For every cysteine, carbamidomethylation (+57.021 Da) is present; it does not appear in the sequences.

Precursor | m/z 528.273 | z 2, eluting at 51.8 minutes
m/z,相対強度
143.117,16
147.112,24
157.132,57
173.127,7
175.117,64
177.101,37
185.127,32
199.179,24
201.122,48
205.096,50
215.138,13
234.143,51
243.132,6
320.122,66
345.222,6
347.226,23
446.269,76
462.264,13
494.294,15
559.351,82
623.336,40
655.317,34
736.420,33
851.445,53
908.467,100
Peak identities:
147.11: y(1)
173.13: internal IS-28
177.10: a(2)
201.12: internal IS
205.10: b(2)
215.14: internal IE-28
234.14: y(2)
243.13: internal IE
320.12: b(3)
347.23: y(3)
494.29: y(4)
623.34: y(5)
736.42: y(6)
851.45: y(7)
908.47: y(8)
Leading candidate: FGDIEFISK (confidence 99%)
PTMs: none
Theoretical neutral mass: 1054.5335 Da
Intensity explained: 58%
Precursor neutral mass: 1054.531 Da
Stretches of unproven order: none

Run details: The enzyme used for digestion was trypsin. The instrument in this experiment was Q Exactive.